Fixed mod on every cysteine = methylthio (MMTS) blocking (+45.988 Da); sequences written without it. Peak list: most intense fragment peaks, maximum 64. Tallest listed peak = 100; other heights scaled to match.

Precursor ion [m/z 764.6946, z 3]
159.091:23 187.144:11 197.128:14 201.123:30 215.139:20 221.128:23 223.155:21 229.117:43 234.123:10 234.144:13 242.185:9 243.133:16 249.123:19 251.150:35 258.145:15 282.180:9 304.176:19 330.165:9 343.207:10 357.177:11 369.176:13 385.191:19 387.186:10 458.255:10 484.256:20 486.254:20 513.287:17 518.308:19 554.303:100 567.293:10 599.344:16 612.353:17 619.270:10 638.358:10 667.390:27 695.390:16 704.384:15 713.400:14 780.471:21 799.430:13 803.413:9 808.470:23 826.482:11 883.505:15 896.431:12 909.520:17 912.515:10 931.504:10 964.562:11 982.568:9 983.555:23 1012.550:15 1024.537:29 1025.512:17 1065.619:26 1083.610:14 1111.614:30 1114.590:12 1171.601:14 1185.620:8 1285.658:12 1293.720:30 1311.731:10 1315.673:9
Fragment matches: 234.14 y2 +SK; 896.43 y7; 251.15 b2 +HL; 518.31 b5 +APV; 704.38 b6 +W; 304.18 b3-H2O; 223.16 a2; 159.09 imm(W)
Match: HLAPVWM(+15.99)ETWEEFKEESK [90%]
Calculated mass: 2291.0569 Da | Precursor error: +2.2 ppm | Explained intensity: 14% | Backbone bonds with an ion: 5 of 17 | Protein's organism: Saccharomyces cerevisiae | Observed mass: 2291.062 Da | Residues whose order the peaks leave open: H1-L2, A3-V5, M7-E11, E12-E16, S17-K18

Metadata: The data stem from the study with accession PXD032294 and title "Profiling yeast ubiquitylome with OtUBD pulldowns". The sample was sourced from Saccharomyces cerevisiae. Sample conditions: material: whole cell lysate, affinity pulldown eluate; medium: YPD; time: mid-exponential phase. Proteins were cut into peptides with trypsin. Instrument: Q Exactive.